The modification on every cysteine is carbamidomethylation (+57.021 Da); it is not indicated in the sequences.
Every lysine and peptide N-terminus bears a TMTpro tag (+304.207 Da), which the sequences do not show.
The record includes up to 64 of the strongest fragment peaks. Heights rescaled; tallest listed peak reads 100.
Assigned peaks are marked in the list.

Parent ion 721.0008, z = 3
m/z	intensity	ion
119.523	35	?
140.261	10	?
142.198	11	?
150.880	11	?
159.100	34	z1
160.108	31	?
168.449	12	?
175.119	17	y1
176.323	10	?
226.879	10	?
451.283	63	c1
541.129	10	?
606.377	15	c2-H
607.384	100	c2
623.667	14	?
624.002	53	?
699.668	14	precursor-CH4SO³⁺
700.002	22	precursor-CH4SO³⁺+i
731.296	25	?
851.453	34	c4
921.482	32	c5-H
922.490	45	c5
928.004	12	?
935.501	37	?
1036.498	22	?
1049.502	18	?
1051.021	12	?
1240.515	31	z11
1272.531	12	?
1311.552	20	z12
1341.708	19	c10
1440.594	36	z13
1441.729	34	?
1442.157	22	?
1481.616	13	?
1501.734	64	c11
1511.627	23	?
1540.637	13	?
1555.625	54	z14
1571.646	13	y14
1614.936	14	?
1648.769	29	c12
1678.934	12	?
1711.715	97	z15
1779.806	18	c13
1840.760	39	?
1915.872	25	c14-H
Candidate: ERDEAGPAPPCM(+15.99)MHSR
Confidence in the match: high, 95%
Modified residues: oxidation on M12; Monoisotopic mass: 2159.9835 Da; Precursor mass error: -1.4 ppm; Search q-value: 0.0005; Source protein: Tubulointerstitial nephritis antigen-like (TINAGL1, Q9GZM7); Location: 299-314; Protein's organism: Homo sapiens; Observed mass: 2159.981 Da

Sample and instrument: The sample was sourced from Homo sapiens. Glycoproteomic profiling of human aortic valve leaflets to study extracellular matrix and proteoglycan (hyalectan) remodeling in calcific aortic valve disease. Control valves from transplant donors were compared with noncalcified and calcified regions of diseased valves, multiplexed by TMTpro labelling with a pooled reference channel. The sample: material: aortic valve leaflet; extract: guanidine HCl extract, glycopeptide enriched (HILIC-Z); multiplexed groups: control valve, noncalcified and calcified regions of diseased valve, pooled reference. The peptides come from proteins digested with trypsin. Instrument and fragmentation method: Orbitrap Ascend, EThcD.